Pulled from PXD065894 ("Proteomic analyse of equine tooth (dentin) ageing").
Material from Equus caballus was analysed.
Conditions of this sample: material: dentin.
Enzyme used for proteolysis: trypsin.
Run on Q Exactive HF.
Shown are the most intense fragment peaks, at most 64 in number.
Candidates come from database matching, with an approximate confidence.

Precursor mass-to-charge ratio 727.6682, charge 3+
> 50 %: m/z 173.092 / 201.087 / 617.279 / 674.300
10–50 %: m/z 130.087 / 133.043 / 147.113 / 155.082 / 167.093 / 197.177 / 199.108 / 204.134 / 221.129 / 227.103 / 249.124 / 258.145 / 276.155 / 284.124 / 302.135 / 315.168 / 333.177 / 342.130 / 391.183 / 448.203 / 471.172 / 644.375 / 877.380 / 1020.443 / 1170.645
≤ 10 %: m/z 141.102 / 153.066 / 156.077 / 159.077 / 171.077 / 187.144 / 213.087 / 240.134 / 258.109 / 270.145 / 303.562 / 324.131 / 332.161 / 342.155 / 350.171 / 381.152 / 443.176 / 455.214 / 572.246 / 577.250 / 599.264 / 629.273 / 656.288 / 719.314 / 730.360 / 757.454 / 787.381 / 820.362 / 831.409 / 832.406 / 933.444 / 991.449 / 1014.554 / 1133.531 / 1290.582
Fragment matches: 130.087 = y1-NH3 | 133.043 = imm. C(cam) | 147.113 = y1 | 173.092 = a2 | 201.087 = b2 | 258.145 = y2-H2O | 276.155 = y2 | 284.124 = b3-H2O | 302.135 = b3 | 332.161 = TFT-H2O internal | 342.130 = PED internal | 350.171 = TFT internal | 381.152 = H[Carbamidomethyl]AD internal | 391.183 = y3 | 455.214 = LPED internal | 471.172 = PEDE internal | 599.264 = y5-H2O | 617.279 = y5 | 730.360 = y6 | 831.409 = y7 | 832.406 = y7+i | 991.449 = y8 | 1290.582 = y11
Putative peptide: AETFTFH[Carbamidomethyl]ADIC[Carbamidomethyl]TLPEDEK - possible
Precursor neutral mass: 2179.983 Da